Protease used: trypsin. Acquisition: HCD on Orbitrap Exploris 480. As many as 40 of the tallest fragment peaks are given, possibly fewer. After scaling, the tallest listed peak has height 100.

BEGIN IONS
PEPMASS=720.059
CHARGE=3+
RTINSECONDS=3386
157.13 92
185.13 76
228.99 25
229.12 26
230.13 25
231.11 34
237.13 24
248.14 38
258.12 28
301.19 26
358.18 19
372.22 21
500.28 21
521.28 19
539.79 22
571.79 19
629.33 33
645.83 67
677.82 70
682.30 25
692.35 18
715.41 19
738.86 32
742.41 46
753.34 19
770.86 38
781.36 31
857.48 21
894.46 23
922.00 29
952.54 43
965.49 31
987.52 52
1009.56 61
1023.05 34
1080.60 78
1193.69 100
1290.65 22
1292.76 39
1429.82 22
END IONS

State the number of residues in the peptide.
Length: 21 residues.

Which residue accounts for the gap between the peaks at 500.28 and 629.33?
The spacing comes out at 129.05. That corresponds to glutamate (E), residue mass 129.04.

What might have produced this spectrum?
LAMEGQVHVIAGPLLEQAGPK
Chance of being right: 99%

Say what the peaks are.
157.13: a2, 185.13: b2, 237.13: int. VH, 301.19: y3, 372.22: y4, 500.28: y5, 539.79: b10 2+, 629.33: y6, 715.41: y14 2+, 742.41: y7, 857.48: y17 2+, 922.00: y18 2+, 952.54: y9, 965.49: b9, 987.52: y19 2+, 1009.56: y10, 1023.05: y20 2+, 1080.60: y11, 1193.69: y12, 1292.76: y13, 1429.82: y14